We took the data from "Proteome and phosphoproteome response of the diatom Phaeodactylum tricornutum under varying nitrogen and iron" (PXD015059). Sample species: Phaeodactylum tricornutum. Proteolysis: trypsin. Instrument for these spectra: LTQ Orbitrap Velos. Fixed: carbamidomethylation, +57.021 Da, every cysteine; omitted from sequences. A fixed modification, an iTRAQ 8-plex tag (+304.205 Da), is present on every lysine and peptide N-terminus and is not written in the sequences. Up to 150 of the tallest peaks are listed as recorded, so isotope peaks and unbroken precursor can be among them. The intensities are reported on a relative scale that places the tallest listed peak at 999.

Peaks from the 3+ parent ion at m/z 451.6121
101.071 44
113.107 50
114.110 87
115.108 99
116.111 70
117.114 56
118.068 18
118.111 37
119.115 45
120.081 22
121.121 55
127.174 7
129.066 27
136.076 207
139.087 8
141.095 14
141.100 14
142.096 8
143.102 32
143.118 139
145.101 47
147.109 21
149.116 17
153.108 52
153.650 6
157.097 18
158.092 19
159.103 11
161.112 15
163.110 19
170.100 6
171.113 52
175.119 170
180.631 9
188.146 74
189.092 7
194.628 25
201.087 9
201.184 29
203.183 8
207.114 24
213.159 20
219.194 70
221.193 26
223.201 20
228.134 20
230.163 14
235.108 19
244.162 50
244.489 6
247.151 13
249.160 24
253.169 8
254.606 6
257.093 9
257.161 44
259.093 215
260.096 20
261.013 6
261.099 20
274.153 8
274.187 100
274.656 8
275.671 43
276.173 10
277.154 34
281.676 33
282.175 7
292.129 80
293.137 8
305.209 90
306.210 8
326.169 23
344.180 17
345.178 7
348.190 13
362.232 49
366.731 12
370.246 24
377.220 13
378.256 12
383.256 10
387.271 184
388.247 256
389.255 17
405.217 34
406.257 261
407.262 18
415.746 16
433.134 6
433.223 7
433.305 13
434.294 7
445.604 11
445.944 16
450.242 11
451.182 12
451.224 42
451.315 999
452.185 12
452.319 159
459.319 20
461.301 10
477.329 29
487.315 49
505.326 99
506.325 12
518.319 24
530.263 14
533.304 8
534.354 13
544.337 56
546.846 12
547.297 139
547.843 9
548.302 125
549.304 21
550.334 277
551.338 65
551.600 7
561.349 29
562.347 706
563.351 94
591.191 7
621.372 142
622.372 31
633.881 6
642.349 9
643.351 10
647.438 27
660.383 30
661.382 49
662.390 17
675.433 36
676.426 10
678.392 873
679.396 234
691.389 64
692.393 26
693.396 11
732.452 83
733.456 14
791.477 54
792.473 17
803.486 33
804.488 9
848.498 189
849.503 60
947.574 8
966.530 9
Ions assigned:
175.119  y1 +R
274.187  y2 +V
387.271  y3 +L
550.334  y4 +Y
275.671  y4++
621.372  y5 +A
678.392  y6 +G
791.477  y7 +I
848.498  y8 +G
947.574  y9 +V
406.257  b1 +T
505.326  b2 +V
562.347  b3 +G
675.433  b4 +I
732.452  b5 +G
803.486  b6 +A
158.092  y1-NH3
257.161  y2-NH3
370.246  y3-NH3
533.304  y4-NH3
487.315  b2-H2O
544.337  b3-H2O
477.329  a2
534.354  a3
647.438  a4
445.604  parent-H2O+++
101.071  internal-GA-CO
129.066  internal-GA
143.118  internal-GI-CO
157.097  internal-VG
171.113  internal-GI
207.114  internal-AY-CO
213.159  internal-LV
228.134  internal-GIG
235.108  internal-AY
249.160  internal-YL-CO
277.154  internal-YL
292.129  internal-GAY
348.190  internal-AYL
136.076  immonium Y
113.107  tag reporter
114.110  tag reporter
115.108  tag reporter
116.111  tag reporter
117.114  tag reporter
118.111  tag reporter
119.115  tag reporter
121.121  tag reporter
276.173  y4++ isotope
407.262  b1 isotope
506.325  b2 isotope
551.338  y4 isotope
563.351  b3 isotope
622.372  y5 isotope
679.396  y6 isotope
733.456  b5 isotope
792.473  y7 isotope
804.488  b6 isotope
849.503  y8 isotope
Top hit: TVGIGAYLVR
Confidence: very strong, 99%
Also possible: -
Monoisotopic mass: 1351.8130 Da; Precursor mass error: +1.1 ppm; Intensity explained: 60%; Taxon: Phaeodactylum tricornutum